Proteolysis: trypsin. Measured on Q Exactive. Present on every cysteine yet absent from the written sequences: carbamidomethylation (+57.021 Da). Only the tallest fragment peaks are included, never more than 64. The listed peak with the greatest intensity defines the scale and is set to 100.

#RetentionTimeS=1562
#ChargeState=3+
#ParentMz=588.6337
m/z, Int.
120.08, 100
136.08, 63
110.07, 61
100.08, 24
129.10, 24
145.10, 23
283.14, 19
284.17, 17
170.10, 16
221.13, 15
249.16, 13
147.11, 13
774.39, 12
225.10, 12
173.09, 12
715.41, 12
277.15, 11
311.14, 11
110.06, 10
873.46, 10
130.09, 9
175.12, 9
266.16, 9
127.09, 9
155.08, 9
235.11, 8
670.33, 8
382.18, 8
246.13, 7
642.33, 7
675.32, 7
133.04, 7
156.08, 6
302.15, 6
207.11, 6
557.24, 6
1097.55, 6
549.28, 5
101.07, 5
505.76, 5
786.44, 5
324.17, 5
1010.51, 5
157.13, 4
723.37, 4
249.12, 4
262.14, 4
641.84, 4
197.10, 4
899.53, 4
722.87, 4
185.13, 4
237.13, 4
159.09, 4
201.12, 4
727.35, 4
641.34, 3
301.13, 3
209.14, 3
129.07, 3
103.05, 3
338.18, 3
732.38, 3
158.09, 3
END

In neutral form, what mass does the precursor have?
Neutral mass = 3 × (m/z − 1.00728) = 1762.879 Da.

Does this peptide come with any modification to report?
No modification to report.

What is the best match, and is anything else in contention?
1) ATFYALSHVVNNYHK (prob. 0.99)

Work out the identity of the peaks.
  147.11 y1
  284.17 y2
  675.32 y5
  774.39 y6
  873.46 y7
  1010.51 y8
  505.76 y8 2+
  1097.55 y9
  549.28 y9 2+
  641.34 y11 2+
  722.87 y12 2+
  173.09 b2
  129.10 y1-H2O
  130.09 y1-NH3
  266.16 y2-H2O
  155.08 b2-H2O
  302.15 b3-H2O
  145.10 a2
  157.13 internal AL-CO
  185.13 internal AL
  197.10 internal SH-CO
  201.12 internal LS
  207.11 internal YA-CO
  209.14 internal HV-CO
  221.13 internal TF-CO
  225.10 internal SH
  235.11 internal YA
  237.13 internal HV
  249.12 internal TF
  283.14 internal FY-CO
  301.13 internal YH
  311.14 internal FY
  324.17 internal SHV
  338.18 internal LSH
  382.18 internal FYA
  110.07 imm. H
  120.08 imm. F
  136.08 imm. Y
  641.84 y11 2+ M+1
  723.37 y12 2+ M+1